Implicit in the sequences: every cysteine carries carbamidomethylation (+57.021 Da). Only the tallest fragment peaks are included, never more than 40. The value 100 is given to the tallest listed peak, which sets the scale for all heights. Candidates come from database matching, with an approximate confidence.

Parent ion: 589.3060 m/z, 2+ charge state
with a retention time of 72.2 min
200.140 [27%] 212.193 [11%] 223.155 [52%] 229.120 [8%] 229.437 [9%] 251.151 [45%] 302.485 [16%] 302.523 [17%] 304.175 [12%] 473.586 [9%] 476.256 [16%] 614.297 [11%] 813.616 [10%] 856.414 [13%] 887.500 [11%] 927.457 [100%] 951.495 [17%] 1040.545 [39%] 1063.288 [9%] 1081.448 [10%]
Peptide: HLALEEFYR (99%)
Calculated mass: 1176.5928 Da | Precursor error: +4.0 ppm | Backbone bonds with an ion: 4 of 8 | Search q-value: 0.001 | Organism: Homo sapiens | Precursor neutral mass: 1176.597 Da
Peak assignments: a2 223.155; b2 251.151; b3-H2O 304.175; y4 614.297; y6 856.414; y7 927.457; y8 1040.545

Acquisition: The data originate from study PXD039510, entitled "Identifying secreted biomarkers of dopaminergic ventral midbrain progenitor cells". Material from Homo sapiens was analysed. The sample: method: label-free LC-MS/MS, Q Exactive HF-X. Digestion protease: trypsin. The peptide ions were fragmented by HCD.